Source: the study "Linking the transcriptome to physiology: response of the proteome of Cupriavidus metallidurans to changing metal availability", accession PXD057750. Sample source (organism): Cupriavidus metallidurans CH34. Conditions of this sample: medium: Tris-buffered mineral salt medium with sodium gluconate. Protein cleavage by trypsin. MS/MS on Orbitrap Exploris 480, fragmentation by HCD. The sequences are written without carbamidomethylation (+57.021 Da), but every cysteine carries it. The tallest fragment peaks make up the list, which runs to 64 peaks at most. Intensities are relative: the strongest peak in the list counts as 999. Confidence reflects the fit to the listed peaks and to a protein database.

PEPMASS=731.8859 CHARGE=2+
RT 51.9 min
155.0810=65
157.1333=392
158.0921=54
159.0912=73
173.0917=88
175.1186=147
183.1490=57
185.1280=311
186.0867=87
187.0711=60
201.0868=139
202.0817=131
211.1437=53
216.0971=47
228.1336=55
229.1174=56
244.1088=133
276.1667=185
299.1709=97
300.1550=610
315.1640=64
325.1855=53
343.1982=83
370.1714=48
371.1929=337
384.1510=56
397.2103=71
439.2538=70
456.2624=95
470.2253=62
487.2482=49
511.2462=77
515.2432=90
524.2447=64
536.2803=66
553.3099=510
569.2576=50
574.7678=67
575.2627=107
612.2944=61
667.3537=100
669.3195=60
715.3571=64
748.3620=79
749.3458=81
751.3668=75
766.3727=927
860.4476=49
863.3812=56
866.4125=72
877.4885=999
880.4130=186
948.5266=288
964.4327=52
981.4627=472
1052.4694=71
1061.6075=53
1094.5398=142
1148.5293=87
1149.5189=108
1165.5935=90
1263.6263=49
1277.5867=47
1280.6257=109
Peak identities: 877.4885 = y8, 553.3099 = y5, 948.5266 = y9, 175.1186 = y1, 201.0868 = b2, 667.3537 = y6, 299.1709 = NLA internal, 456.2624 = y4, 515.2432 = b5, 173.0917 = a2, 439.2538 = y8++, 536.2803 = y5-NH3, 315.1640 = SNL internal, 384.1510 = b4-H2O, 158.0921 = y1-NH3, 325.1855 = PLN internal, 1061.6075 = y10, 569.2576 = b6-NH3, 487.2482 = a5
Matches:
1. AESNLAPLNPPPSR - 0.99
Modifications: none; Matched intensity: 33%; Bonds covered: 8 of 13; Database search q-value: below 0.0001; Taxon: Cupriavidus metallidurans; Neutral mass: 1461.757 Da